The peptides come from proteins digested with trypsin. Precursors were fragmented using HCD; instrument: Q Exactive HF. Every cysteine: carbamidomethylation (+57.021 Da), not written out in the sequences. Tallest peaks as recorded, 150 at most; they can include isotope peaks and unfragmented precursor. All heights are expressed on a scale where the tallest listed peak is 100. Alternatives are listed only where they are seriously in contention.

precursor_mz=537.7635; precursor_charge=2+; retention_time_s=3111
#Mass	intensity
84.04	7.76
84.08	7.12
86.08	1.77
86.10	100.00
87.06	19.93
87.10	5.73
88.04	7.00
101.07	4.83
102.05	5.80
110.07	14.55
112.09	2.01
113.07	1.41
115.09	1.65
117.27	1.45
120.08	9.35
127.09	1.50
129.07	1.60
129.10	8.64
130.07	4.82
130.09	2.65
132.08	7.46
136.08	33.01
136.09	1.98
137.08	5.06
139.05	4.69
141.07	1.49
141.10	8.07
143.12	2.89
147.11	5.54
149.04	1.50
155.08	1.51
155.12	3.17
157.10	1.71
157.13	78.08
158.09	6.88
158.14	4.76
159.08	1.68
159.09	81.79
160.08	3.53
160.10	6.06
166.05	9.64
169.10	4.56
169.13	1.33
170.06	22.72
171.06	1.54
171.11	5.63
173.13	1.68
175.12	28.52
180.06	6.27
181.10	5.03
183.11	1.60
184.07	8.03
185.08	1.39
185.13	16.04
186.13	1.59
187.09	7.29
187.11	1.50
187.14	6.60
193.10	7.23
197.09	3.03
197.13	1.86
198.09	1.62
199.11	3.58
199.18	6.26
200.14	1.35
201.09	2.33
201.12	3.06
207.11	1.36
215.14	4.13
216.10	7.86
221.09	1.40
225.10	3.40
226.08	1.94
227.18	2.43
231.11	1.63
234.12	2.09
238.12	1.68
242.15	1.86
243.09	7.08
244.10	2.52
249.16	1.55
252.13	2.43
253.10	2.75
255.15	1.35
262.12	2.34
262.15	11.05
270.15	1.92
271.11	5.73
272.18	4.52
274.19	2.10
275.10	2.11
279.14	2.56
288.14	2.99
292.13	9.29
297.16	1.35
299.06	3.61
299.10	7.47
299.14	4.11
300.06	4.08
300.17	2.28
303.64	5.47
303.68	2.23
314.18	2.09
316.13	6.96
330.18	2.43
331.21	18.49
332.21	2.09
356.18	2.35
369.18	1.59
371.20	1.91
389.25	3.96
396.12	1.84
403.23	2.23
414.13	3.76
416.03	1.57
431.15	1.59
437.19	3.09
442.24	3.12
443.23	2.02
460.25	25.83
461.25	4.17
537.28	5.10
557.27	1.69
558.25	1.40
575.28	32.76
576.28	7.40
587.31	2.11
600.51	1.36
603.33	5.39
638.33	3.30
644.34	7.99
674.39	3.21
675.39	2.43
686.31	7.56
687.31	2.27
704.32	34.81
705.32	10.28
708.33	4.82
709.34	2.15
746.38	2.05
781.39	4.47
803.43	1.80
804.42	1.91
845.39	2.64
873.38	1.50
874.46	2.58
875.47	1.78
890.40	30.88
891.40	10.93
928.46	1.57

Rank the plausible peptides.
ALWEDEGVR
Reliability: confident

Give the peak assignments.
* 84.04 = imm. E-H2O
* 86.10 = imm. L/I
* 87.10 = imm. L/I+i
* 88.04 = imm. D
* 102.05 = imm. E
* 112.09 = imm. R-NH3
* 129.10 = internal GV-CO
* 157.10 = internal GV
* 157.13 = a(2)
* 158.09 = y(1)-NH3
* 158.14 = a(2)+i
* 159.09 = imm. W
* 160.10 = imm. W+i
* 175.12 = y(1)
* 185.13 = b(2)
* 186.13 = b(2)+i
* 272.18 = internal LW-CO
* 274.19 = y(2)
* 279.14 = y(5)-H2O²⁺
* 300.17 = internal LW
* 314.18 = y(3)-NH3
* 316.13 = internal WE
* 331.21 = y(3)
* 332.21 = y(3)+i
* 437.19 = y(7)-NH3²⁺
* 442.24 = y(4)-H2O
* 460.25 = y(4)
* 461.25 = y(4)+i
* 557.27 = y(5)-H2O
* 558.25 = y(5)-NH3
* 575.28 = y(5)
* 576.28 = y(5)+i
* 686.31 = y(6)-H2O
* 687.31 = y(6)-H2O+i
* 704.32 = y(6)
* 705.32 = y(6)+i
* 873.38 = y(7)-NH3
* 890.40 = y(7)
* 891.40 = y(7)+i

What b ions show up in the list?
b2.